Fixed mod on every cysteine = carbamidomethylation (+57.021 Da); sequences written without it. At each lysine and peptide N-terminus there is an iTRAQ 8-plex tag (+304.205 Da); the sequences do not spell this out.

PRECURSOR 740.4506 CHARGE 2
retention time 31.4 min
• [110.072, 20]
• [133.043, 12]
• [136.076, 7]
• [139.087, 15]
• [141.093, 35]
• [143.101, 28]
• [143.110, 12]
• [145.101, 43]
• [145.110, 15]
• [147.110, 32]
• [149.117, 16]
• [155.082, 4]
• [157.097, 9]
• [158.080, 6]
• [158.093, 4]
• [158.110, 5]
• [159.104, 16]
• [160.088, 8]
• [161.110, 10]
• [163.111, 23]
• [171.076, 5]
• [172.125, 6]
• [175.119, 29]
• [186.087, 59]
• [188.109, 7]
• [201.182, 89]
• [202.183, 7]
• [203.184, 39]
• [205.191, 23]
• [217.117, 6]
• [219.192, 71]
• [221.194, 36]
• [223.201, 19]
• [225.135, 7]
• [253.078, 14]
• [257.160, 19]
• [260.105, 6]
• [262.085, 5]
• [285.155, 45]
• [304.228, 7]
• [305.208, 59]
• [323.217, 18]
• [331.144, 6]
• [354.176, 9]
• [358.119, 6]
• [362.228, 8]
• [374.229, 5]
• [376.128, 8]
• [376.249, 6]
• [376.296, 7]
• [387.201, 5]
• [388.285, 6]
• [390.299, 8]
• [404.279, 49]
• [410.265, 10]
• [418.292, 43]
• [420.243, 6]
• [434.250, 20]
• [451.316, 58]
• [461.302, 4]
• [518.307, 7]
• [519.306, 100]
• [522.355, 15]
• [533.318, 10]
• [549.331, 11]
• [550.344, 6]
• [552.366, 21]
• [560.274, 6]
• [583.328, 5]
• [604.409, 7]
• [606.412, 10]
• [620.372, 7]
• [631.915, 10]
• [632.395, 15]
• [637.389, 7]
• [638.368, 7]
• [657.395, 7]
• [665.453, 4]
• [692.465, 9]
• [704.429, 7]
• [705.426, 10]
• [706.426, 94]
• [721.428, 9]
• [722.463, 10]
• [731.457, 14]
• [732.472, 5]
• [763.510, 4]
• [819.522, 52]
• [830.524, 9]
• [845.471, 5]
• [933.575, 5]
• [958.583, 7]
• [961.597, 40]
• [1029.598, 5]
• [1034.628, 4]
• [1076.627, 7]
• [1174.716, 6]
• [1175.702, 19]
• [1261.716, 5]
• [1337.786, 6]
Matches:
* VDPTAGLAK 0.99
Modified residues: only the fixed ones; Molecular formula: C52[13C]14H114N16[15N]2O19; Error: -3.5 ppm; Intensity explained: 18%; Backbone bonds with an ion: 7 of 8; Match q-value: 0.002; Protein match: SWI/SNF complex subunit SMARCC2 (C7M84_012481, A0A3R7QJC0); Position in protein: 708-716; Residues the ladder does not order: P3-T4
Ions assigned: {"451.316": "y1", "522.355": "y2", "692.465": "y4", "763.510": "y5", "961.597": "y7", "1076.627": "y8", "404.279": "b1", "519.306": "b2", "845.471": "b6", "1029.598": "b8", "731.457": "parent-H2O++"}

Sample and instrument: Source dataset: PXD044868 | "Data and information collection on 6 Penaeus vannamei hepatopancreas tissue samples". The sample is from Penaeus vannamei. Sample details: material: hepatopancreas; treatment: white spot syndrome virus infection; time: 12 h post infection. enzyme=trypsin. Acquisition was done on Q Exactive HF.